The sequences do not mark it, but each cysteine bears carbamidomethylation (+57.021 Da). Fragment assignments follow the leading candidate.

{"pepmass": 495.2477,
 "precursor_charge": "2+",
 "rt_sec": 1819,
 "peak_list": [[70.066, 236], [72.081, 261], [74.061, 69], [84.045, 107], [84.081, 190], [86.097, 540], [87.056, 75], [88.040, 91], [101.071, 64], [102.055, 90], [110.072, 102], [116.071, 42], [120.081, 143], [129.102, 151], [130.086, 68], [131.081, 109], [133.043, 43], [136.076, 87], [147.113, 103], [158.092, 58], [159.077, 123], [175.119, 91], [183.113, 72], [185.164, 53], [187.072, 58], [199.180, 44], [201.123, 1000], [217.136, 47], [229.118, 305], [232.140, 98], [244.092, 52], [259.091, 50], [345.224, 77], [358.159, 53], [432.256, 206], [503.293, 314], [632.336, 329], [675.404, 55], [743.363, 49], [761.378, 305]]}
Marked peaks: y1 +R 175.12 | y2 +G 232.14 | y3 +L 345.22 | y4 +S 432.26 | y5 +A 503.29 | y6 +E 632.34 | y7 +E 761.38 | b2 +DL 229.12 | b3 +E 358.16 | y1-17 158.09 | y7-18 743.36 | a1 88.04 | a2 201.12 | int. AS-28 131.08 | int. AS 159.08 | int. EE 259.09 | E-18 immonium 84.05 | L/I immonium 86.10 | E immonium 102.06
Candidate peptides:
- DLEEASLGR [99%]
Chemical formula: C40H68N12O17
Share of listed intensity explained: 66%

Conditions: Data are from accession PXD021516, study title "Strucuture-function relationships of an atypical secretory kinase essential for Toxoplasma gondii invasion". Taxon: Toxoplasma gondii GT1. Toxoplasma gondii tachyzoites with the rhoptry kinase RON13 knocked down were compared with parental parasites. RON4 was immunoprecipitated and analysed by mass spectrometry to study the RON complex. The study aims to show how RON13 affects phosphorylation and invasion. Enzymatic digestion was performed using trypsin. Instrument of acquisition: Q Exactive Plus.